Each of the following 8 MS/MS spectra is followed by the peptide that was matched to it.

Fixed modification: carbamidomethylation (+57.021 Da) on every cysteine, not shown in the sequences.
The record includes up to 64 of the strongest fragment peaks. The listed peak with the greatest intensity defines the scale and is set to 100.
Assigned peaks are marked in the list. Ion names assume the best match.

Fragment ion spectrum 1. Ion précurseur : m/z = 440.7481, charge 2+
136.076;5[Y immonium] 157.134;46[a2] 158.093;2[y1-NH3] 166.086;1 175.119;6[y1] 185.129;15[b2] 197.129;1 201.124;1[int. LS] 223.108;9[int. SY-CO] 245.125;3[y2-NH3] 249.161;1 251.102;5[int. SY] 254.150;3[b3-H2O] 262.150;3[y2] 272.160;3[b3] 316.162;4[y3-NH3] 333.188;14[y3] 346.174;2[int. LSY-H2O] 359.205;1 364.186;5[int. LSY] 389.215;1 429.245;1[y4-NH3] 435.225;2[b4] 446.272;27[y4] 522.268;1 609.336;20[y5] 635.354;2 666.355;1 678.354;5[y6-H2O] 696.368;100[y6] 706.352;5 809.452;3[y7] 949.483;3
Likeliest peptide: ALSYLASR (confidence 99%)
Molecular formula: C39H65N11O12
Share of listed intensity explained: 94%

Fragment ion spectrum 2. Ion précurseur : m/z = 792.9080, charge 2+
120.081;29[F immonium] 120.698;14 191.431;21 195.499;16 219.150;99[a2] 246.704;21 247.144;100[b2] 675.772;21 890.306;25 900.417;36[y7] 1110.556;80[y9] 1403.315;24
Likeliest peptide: VFVEPIGEWSFFK (confidence 90%)
Molecular formula: C80H109N15O19
Share of listed intensity explained: 71%

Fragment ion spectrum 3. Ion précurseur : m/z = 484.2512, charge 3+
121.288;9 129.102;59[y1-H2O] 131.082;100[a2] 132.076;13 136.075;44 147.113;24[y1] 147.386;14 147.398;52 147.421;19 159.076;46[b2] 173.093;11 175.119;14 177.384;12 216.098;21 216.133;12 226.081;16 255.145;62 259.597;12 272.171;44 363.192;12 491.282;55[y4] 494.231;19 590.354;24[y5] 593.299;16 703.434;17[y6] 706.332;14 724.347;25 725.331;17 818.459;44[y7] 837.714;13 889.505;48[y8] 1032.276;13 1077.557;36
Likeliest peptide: SATNSTADLVESKK (confidence 99%)
Molecular formula: C59H103N17O25
Share of listed intensity explained: 44%

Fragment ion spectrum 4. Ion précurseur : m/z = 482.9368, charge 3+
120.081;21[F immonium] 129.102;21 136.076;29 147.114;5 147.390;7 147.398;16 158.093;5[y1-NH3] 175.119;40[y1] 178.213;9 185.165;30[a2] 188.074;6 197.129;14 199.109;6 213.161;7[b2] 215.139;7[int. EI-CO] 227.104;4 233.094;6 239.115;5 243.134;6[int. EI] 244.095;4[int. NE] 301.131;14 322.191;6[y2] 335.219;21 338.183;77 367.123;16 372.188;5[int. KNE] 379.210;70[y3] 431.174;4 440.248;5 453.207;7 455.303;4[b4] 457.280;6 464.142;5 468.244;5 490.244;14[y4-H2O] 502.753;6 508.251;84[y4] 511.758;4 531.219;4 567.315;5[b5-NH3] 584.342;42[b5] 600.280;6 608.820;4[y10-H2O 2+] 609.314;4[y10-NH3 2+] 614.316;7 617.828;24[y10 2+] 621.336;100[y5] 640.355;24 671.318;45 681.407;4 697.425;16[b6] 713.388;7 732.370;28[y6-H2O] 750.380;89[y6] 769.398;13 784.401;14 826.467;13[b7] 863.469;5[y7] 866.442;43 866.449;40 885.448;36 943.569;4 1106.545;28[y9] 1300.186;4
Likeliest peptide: LVKNEIELEGFR (confidence 99%)
Molecular formula: C65H107N17O20
Share of listed intensity explained: 55%

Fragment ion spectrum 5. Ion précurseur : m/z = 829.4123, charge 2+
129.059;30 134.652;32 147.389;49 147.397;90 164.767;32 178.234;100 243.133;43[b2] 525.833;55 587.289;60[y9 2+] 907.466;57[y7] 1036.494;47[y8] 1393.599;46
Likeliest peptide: IEELHEEYAQLQR (confidence 90%)
Molecular formula: C72H112N20O25
Share of listed intensity explained: 32%

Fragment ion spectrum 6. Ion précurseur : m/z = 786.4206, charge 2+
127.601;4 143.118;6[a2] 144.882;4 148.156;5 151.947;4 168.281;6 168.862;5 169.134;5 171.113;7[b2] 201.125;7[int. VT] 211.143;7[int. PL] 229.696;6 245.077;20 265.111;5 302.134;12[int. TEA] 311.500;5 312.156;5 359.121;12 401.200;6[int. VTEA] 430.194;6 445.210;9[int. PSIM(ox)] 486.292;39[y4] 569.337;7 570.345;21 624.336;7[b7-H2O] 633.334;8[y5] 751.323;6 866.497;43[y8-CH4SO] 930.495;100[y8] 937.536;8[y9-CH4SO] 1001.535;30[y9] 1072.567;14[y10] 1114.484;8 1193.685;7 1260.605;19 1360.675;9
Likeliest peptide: GLVTEAAPSIM(ox)PLEK (confidence 90%)
Molecular formula: C69H118N16O23S
Share of listed intensity explained: 64%

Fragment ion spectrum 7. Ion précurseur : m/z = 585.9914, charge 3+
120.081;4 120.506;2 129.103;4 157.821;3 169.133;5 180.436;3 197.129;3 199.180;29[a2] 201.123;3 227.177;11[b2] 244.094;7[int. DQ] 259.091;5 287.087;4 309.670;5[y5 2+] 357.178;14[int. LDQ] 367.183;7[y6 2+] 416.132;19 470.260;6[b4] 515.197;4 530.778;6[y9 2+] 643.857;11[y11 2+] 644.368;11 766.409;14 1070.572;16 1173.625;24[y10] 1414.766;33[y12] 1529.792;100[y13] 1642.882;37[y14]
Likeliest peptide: LLDQIILVDDASERR (confidence 99%)
Molecular formula: C75H130N22O26
Share of listed intensity explained: 74%

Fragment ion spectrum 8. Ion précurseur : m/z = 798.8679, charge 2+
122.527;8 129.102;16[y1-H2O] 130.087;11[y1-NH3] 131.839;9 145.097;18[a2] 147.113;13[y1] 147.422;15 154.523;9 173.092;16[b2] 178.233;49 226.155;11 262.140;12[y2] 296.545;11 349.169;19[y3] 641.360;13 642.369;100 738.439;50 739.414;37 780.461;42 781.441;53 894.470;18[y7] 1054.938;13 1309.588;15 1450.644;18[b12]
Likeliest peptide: TADNDWFRLESDK (confidence 90%)
Molecular formula: C69H101N19O25
Share of listed intensity explained: 25%

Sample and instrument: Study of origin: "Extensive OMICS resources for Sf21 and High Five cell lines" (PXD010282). The study covers Spodoptera frugiperda and Trichoplusia ni. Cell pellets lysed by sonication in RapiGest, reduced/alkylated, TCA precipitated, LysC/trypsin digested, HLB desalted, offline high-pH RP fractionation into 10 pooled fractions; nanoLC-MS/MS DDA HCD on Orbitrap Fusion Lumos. Protease: trypsin. The peak lists were processed by MaxQuant, which moves fragments of known charge to their 1+ m/z.